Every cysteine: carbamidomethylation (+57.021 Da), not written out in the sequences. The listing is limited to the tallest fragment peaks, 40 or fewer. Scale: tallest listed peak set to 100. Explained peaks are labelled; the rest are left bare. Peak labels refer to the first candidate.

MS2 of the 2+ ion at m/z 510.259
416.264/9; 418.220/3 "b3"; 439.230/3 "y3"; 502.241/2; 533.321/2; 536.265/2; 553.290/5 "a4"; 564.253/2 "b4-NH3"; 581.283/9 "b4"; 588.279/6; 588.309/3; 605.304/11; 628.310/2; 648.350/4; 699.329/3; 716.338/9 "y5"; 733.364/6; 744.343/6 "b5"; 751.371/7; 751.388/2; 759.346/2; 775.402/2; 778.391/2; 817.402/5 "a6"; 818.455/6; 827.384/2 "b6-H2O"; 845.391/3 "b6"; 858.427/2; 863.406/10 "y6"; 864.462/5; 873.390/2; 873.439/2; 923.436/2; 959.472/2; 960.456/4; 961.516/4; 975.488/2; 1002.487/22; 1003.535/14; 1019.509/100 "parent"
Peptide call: RFNYYTR - near certain
Formula: C47H66N14O12; Monoisotopic mass: 1018.4985 Da; Protein's organism: Chryseobacterium nematophagum; Observed mass: 1018.503 Da
Another precursor seems to contribute: RIYGDAGIR (2+), giving y4 = 416.264, y6 = 588.309, b5 = 605.304, b7 = 733.364, y7 = 751.371, y8 = 864.462

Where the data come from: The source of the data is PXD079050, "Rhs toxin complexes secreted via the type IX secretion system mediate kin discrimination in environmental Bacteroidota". The specimen is from Chryseobacterium nematophagum. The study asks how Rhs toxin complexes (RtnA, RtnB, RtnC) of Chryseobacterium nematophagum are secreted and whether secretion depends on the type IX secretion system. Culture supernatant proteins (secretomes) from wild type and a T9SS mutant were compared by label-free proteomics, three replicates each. Sample conditions: material: culture supernatant (secreted proteins); genotype: wild type; time: overnight culture; extract: TCA precipitation. Digestion protease: trypsin. Instrument for these spectra: timsTOF HT.